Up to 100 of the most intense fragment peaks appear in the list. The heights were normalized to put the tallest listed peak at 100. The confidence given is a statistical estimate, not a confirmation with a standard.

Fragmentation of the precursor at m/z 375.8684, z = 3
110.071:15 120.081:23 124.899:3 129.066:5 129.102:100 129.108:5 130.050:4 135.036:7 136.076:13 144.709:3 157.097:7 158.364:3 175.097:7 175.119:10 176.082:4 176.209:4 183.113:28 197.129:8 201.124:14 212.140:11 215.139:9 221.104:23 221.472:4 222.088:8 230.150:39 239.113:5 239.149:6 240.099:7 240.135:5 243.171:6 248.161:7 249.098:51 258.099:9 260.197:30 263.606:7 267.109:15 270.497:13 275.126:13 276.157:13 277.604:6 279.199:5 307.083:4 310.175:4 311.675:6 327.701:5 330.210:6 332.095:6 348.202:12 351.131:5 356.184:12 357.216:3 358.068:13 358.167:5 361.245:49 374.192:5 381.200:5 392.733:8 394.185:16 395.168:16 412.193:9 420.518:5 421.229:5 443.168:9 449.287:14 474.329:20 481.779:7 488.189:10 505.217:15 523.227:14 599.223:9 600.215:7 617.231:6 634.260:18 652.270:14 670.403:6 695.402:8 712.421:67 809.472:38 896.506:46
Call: EHQQEITKL 0.99
Molecular formula: C48H80N14O17
Calculated monoisotopic mass: 1124.5826 Da
Intensity explained: 27%
Taxon: Homo sapiens
Matched peaks: imm. H = 110.071; a2 = 239.113; y2-17 = 243.171; b2-18 = 249.098; y2 = 260.197; b2 = 267.109; y6-18^2+ = 357.216; y3 = 361.245; int(HQQ) = 394.185; b3 = 395.168; y4 = 474.329; b4-18 = 505.217; b4 = 523.227; b5-18 = 634.260; b5 = 652.270

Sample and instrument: Species: Homo sapiens. Sample conditions: material: primary tumor tissue (colon); clinical group: colorectal adenocarcinoma; extract: HLA class I peptides (W6/32 immunoprecipitation). Take into account that no protease digestion was applied to these peptides. The spectra were recorded on Orbitrap Ascend.